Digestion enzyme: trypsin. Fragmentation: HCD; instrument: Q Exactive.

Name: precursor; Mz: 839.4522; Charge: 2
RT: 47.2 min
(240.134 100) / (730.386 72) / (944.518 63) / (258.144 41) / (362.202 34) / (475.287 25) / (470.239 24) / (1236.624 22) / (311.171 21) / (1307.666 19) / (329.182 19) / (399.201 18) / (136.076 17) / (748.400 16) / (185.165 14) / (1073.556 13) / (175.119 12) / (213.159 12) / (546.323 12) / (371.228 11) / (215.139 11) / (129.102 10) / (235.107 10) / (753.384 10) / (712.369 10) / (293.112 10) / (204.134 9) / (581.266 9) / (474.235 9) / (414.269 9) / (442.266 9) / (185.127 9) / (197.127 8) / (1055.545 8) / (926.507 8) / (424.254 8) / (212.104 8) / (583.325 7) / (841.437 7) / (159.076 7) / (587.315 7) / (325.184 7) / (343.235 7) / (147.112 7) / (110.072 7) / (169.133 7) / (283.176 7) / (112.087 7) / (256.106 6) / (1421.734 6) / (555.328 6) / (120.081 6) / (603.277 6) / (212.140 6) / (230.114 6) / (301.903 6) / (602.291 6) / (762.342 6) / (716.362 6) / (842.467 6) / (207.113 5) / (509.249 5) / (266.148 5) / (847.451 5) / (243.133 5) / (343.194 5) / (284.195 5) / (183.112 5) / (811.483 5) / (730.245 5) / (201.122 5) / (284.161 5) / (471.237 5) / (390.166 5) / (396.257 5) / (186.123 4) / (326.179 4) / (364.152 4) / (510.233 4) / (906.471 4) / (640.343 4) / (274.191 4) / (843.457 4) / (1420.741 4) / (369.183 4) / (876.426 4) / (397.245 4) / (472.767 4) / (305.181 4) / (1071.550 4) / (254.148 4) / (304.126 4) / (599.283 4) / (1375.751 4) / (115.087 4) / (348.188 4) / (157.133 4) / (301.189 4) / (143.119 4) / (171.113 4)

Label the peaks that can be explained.
147.11 y1 +K | 204.13 y2 +G | 305.18 y3 +T | 362.20 y4 +G | 475.29 y5 +I | 546.32 y6 +A | 748.40 y7 +W[Oxidation] | 944.52 y9 +PV | 472.77 y9^2 | 1073.56 y10 +E | 1236.62 y11 +Y | 1307.67 y12 +A | 1420.74 y13 +I | 159.08 b2 +GT | 258.14 b3 +V | 371.23 b4 +I | 442.27 b5 +A | 129.10 y1-H2O | 186.12 y2-H2O | 730.39 y7-H2O | 926.51 y9-H2O | 1055.55 y10-H2O | 240.13 b3-H2O | 424.25 b5-H2O | 587.32 b6-H2O | 716.36 b7-H2O | 343.24 a4 | 414.27 a5 | 143.12 internal-IG-CO | 157.13 internal-IA-CO | 169.13 internal-PV-CO | 171.11 internal-IG | 183.11 internal-TV-H2O | 185.13 internal-IA | 185.17 internal-VI-CO | 197.13 internal-PV | 201.12 internal-TV | 207.11 internal-AY-CO | 213.16 internal-VI | 235.11 internal-AY | 284.20 internal-VIA | 293.11 internal-YE | 329.18 internal-IGTG | 343.19 internal-AIGT | 348.19 internal-IAY | 364.15 internal-AYE | 390.17 internal-YEP | 399.20 internal-PVW[Oxidation] | 470.24 internal-PVW[Oxidation]A | 583.33 internal-PVW[Oxidation]AI | 640.34 internal-PVW[Oxidation]AIG | 136.08 Imm-Y | 1421.73 y13+i

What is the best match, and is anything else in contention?
GTVIAYEPVW[Oxidation]AIGTGK, probability 90%

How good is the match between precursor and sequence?
Since the calculated m/z is 839.4460, the error works out to +7.4 ppm.

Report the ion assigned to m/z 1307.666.
Ion: y12. m/z: 1307.666. Corresponds to the last 12 residues (AYEPVWAIGTGK), charge 1+.